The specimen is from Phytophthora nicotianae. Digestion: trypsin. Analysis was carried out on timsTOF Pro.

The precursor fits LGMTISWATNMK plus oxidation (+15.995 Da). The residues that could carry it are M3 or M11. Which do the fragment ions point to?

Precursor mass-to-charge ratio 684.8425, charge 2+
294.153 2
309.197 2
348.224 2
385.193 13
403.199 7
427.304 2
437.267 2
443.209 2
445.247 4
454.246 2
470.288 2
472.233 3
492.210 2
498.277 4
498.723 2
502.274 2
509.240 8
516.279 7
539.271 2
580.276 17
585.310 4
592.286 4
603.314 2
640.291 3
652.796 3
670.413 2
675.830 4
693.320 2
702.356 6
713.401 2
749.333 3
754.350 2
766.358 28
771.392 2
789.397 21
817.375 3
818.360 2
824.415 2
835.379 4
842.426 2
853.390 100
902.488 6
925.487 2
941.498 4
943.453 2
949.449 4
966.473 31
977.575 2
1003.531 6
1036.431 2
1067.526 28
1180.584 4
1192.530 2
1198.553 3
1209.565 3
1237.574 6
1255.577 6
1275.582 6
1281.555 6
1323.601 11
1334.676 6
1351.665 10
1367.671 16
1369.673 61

y(6) at 766.358, y(7) at 853.390 and y(8) at 966.473 will fit M11 but will not fit M3. The modification sits at M11, so the peptide is LGMTISWATNM[+15.9949]K.

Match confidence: high, 99%
Fragment ions:
294.153 → y(2)
385.193 → b(4)-H2O
403.199 → b(4)
492.210 → y(4)-NH3
498.277 → b(5)-H2O
509.240 → y(4)
516.279 → b(5)
580.276 → y(5)
585.310 → b(6)-H2O
603.314 → b(6)
675.830 → precursor-H2O++
702.356 → y(6)-CH4SO
749.333 → y(6)-NH3
766.358 → y(6)
771.392 → b(7)-H2O
789.397 → b(7)
835.379 → y(7)-H2O
842.426 → b(8)-H2O
853.390 → y(7)
943.453 → b(9)-H2O
949.449 → y(8)-NH3
966.473 → y(8)
1067.526 → y(9)
1198.553 → y(10)
1237.574 → y(11)-H2O
1255.577 → y(11)